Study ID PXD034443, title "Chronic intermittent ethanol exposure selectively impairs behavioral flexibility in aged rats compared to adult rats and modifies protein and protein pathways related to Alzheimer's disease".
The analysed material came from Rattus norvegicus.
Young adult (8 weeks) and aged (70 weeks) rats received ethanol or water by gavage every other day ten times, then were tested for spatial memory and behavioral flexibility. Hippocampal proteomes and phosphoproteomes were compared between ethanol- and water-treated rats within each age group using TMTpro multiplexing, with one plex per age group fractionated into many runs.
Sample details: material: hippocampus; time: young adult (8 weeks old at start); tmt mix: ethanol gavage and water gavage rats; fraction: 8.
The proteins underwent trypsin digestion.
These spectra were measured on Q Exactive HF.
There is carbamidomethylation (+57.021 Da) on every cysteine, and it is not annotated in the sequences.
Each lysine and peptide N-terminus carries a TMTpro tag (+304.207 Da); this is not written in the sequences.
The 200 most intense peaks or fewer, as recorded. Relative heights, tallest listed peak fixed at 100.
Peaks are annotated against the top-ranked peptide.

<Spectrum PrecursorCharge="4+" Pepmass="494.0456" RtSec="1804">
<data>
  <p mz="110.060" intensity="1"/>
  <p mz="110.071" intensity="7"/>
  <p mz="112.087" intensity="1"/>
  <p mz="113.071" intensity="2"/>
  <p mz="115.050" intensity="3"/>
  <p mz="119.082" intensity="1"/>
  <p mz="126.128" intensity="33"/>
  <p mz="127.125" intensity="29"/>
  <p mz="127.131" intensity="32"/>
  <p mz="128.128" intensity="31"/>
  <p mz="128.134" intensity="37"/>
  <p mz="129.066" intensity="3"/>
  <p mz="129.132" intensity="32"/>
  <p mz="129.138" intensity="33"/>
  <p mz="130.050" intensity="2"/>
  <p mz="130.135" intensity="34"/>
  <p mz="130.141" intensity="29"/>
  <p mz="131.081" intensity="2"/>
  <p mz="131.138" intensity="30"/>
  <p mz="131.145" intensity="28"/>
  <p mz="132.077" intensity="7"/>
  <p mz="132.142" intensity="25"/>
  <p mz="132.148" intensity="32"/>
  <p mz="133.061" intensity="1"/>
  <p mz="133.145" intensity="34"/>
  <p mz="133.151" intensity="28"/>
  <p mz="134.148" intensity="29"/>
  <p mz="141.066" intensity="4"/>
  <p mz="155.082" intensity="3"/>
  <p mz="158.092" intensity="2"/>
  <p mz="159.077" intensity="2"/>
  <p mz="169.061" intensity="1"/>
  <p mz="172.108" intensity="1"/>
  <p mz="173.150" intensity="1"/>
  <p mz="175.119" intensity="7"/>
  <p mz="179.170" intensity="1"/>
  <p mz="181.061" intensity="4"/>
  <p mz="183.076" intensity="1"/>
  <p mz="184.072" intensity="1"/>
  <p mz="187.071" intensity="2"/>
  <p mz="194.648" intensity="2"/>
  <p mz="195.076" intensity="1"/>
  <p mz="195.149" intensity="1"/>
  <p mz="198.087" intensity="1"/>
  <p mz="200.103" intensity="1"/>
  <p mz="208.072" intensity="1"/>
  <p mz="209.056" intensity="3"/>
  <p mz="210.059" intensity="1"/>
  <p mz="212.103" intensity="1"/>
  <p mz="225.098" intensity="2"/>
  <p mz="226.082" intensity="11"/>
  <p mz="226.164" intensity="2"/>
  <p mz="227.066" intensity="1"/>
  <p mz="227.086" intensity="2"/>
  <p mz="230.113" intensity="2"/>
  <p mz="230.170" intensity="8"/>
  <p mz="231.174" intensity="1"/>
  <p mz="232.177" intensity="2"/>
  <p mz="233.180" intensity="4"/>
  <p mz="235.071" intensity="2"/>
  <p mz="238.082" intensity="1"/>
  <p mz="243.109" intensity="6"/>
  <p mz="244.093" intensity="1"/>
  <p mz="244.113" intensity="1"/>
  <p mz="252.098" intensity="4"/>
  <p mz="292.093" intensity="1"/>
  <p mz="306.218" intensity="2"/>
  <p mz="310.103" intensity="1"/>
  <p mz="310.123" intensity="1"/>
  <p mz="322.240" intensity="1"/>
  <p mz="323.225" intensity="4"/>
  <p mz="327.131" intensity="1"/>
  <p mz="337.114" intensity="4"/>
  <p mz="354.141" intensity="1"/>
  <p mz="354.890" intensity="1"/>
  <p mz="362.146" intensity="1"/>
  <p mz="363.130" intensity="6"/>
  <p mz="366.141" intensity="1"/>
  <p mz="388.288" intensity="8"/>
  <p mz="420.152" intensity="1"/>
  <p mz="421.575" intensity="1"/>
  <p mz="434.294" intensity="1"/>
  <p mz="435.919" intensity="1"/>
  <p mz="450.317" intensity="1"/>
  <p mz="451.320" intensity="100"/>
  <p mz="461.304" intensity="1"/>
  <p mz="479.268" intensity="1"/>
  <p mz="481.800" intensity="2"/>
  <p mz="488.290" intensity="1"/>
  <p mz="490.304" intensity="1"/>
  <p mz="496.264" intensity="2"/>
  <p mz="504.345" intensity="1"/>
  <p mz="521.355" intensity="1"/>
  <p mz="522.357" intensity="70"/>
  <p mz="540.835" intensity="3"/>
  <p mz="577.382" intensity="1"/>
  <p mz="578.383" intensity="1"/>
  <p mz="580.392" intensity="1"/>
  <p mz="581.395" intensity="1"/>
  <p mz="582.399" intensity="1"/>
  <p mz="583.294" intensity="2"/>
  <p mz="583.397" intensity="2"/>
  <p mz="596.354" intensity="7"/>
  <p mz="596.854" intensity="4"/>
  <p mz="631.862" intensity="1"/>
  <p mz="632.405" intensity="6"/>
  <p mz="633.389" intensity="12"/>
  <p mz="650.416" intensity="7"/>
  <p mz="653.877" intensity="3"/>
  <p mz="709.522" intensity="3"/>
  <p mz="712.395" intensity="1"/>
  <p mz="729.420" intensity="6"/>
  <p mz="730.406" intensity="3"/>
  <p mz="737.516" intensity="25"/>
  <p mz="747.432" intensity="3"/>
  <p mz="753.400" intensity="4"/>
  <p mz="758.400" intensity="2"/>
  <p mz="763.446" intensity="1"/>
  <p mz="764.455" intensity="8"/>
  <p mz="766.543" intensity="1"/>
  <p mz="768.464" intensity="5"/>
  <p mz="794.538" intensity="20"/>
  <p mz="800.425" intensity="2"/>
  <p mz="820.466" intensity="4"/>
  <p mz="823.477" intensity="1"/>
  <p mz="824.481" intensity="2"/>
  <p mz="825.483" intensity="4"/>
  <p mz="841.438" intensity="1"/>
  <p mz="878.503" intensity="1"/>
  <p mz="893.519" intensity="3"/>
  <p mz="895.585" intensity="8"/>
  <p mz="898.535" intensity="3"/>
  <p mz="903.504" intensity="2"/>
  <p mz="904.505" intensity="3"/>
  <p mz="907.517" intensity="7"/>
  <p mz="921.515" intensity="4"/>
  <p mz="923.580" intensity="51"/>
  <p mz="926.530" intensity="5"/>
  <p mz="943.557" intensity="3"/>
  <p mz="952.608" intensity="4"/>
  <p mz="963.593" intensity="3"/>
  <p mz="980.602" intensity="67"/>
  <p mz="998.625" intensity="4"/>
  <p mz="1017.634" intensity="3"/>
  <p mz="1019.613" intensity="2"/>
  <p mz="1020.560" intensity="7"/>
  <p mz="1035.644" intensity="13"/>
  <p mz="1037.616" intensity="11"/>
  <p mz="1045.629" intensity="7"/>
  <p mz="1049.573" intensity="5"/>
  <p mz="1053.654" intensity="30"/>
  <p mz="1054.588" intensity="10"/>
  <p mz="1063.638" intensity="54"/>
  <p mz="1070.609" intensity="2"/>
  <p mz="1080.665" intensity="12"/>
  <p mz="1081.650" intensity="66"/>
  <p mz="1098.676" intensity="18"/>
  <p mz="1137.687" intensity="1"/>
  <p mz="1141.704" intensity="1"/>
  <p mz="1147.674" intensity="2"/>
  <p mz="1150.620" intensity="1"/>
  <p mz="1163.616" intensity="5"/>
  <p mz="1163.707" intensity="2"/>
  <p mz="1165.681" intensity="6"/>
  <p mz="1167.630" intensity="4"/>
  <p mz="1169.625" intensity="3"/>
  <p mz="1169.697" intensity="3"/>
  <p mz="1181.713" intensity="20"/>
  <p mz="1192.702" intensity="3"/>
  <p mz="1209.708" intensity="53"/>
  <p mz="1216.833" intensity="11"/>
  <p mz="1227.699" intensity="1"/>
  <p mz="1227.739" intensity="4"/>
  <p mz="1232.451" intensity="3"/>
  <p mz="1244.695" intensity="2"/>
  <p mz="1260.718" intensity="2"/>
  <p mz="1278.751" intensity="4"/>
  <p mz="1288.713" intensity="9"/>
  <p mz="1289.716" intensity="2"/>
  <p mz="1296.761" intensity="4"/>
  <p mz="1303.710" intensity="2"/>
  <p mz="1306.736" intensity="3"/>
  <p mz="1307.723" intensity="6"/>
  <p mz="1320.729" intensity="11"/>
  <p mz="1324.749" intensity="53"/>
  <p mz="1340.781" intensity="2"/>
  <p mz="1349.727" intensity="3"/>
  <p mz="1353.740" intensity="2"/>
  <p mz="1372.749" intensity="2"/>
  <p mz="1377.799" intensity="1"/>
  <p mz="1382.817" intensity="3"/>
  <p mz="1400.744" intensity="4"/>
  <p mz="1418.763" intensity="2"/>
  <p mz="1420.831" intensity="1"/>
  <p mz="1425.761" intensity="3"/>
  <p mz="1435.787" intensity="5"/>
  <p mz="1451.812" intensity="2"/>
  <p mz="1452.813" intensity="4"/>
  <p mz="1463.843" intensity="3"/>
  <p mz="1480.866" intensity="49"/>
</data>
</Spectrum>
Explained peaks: 126.13 -> reporter ion | 127.13 -> reporter ion | 127.13 -> reporter ion | 128.13 -> reporter ion | 128.13 -> reporter ion | 129.13 -> reporter ion | 129.14 -> reporter ion | 130.14 -> reporter ion | 130.14 -> reporter ion | 131.08 -> int. GT-CO | 131.14 -> reporter ion | 131.15 -> reporter ion | 132.14 -> reporter ion | 132.15 -> reporter ion | 133.15 -> reporter ion | 133.15 -> reporter ion | 134.15 -> reporter ion | 141.07 -> int. GT-H2O | 159.08 -> int. GT | 169.06 -> int. GE-H2O | 172.11 -> int. QA-CO | 187.07 -> int. GE | 200.10 -> int. QA | 212.10 -> int. TQ-H2O | 226.08 -> int. GEG-H2O | 226.16 -> y1^2+ | 227.09 -> int. GEG-H2O iso1 | 230.11 -> int. TQ | 243.11 -> int. QN | 244.09 -> int. GEG | 244.11 -> int. QN iso1 | 434.29 -> y1-NH3 | 451.32 -> y1 | 481.80 -> b4-H2O^2+ | 504.35 -> y2-H2O | 522.36 -> y2 | 596.35 -> b6-H2O^2+ | 596.85 -> b6-H2O^2+ iso1 | 632.41 -> y3-H2O | 633.39 -> y3-NH3 | 650.42 -> y3 | 709.52 -> a1 | 737.52 -> b1 | 747.43 -> y4-NH3 | 764.46 -> y4 | 766.54 -> a2 | 794.54 -> b2 | 895.59 -> a3 | 923.58 -> b3 | 952.61 -> a4 | 980.60 -> b4 | 1053.65 -> a5 | 1063.64 -> b5-H2O | 1081.65 -> b5 | 1181.71 -> a6 | 1209.71 -> b6 | 1306.74 -> b7-NH3 | 1451.81 -> b8 | 1452.81 -> b8 iso1
First choice: KGEGTQNQAK
Conf.: 0.99
Lower-ranked matches: nothing close
Modifications: only the fixed ones | Molecular formula: C66[13C]21H148N18[15N]6O26 | Explained intensity: 69% | From protein: Ribosome-binding protein 1 (Rrbp1, F1M853) | Species: Rattus norvegicus | Order taken from the database: none